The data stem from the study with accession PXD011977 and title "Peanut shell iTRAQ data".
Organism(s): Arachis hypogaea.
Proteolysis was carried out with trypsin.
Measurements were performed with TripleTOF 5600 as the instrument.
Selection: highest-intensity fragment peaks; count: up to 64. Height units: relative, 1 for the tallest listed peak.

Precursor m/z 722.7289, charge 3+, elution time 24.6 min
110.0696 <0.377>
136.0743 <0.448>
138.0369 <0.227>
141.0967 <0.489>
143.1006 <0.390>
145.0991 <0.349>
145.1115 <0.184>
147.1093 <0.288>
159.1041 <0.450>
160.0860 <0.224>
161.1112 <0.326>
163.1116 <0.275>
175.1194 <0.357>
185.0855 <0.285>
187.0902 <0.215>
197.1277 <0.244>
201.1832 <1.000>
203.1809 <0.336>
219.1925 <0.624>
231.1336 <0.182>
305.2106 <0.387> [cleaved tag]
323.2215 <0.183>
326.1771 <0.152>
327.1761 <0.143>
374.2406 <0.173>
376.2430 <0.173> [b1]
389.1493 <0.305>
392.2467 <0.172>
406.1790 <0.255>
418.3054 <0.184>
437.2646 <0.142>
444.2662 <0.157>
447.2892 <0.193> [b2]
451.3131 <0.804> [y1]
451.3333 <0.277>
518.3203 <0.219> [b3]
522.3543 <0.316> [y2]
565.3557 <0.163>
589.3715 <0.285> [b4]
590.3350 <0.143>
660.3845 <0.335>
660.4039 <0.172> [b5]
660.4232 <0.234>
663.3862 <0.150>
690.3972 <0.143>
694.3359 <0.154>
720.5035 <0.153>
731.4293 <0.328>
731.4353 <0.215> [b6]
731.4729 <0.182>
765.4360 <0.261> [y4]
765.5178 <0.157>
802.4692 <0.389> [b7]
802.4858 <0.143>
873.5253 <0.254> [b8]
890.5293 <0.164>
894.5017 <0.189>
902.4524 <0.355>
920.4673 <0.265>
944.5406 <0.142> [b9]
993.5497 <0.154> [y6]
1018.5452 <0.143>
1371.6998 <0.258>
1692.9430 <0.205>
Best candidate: (itraq8)-AAAAAAAAAGTAVENEAK(itraq8)
Chance of being right: 0.99
Chemical formula: C78[13C]14H156N26[15N]2O31; Precursor mass error: -11.7 ppm; Cleavages seen: 13 of 17; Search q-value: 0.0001; Source protein: Eukaryotic translation initiation factor 5B (Ahy_A09g041678, A0A445BDH9)